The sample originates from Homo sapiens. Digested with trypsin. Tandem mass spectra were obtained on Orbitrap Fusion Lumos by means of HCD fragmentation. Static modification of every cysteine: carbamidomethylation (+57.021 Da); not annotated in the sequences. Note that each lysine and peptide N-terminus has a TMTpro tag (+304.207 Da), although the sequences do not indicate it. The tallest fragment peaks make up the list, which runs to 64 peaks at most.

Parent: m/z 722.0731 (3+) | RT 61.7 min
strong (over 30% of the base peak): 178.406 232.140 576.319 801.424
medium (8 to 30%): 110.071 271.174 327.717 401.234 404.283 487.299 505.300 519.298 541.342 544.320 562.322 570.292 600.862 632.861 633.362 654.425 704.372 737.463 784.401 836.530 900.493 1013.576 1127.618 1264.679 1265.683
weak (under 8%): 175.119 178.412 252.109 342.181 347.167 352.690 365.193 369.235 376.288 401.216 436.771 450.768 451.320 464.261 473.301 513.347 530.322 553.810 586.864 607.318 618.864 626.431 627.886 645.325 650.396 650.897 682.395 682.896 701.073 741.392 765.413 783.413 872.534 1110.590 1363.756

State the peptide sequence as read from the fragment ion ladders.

Neutral precursor mass: 2163.197 Da, from m/z 722.0731 at charge 3+.

y ions, from the C-terminus, starting at water plus a proton (19.018):
y1 175.119: +156.101 = R
y2 232.140: +57.021 = G
y3 347.167: +115.027 = D
y5 607.318: +260.151 = possibly F + L/I
y6 704.372: +97.054 = P
y7 801.424: +97.052 = P
y8 900.493: +99.069 = V
y9 1013.576: +113.083 = L/I
y10 1127.618: +114.042 = N
y11 1264.679: +137.061 = H
y12 1363.756: +99.077 = V
MH+ minus the last y ion: 800.45 = a gap (residues unknown)

b ladder, read from the N-terminal end, beginning with a proton (1.007):
b1 404.283: +403.276 = V with the terminal +304.21
b2 541.342: +137.059 = H
b3 654.425: +113.083 = L/I

Joining the ladders at b 654.425 and y 1363.756: 147.03 = M(+15.99)

Putting the steps together: VHLM(+15.99)VHNLVPP{260.151}DGR. This is not a full sequence. Mass does not tell L from I, so L stands for either.

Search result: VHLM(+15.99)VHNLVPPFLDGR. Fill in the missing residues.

FL accounts for the 260.151 gap (calc. 260.152).
Calculated mass 2163.195 Da; observed 2163.197 Da.

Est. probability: 0.99
Annotation: 110.071 -> imm. H; 175.119 -> y1; 232.140 -> y2; 252.109 -> HN internal; 271.174 -> b2²⁺; 327.717 -> b3²⁺; 342.181 -> PPF internal; 347.167 -> y3; 352.690 -> y6²⁺; 365.193 -> HNL internal; 376.288 -> a1; 401.216 -> y7²⁺; 401.234 -> b4²⁺; 404.283 -> b1; 450.768 -> b5²⁺; 464.261 -> VHNL internal; 513.347 -> a2; 519.298 -> b6²⁺; 541.342 -> b2; 570.292 -> PPFLD internal; 576.319 -> b7²⁺; 607.318 -> y5; 626.431 -> a3; 632.861 -> b8²⁺; 633.362 -> b8²⁺ M+1; 654.425 -> b3; 682.395 -> b9²⁺; 682.896 -> b9²⁺ M+1; 704.372 -> y6; 737.463 -> b4-CH4SO; 783.413 -> y7-H2O; 784.401 -> y7-NH3; 801.424 -> y7; 836.530 -> b5-CH4SO; 900.493 -> y8; 1013.576 -> y9; 1110.590 -> y10-NH3; 1127.618 -> y10; 1264.679 -> y11; 1265.683 -> y11 M+1; 1363.756 -> y12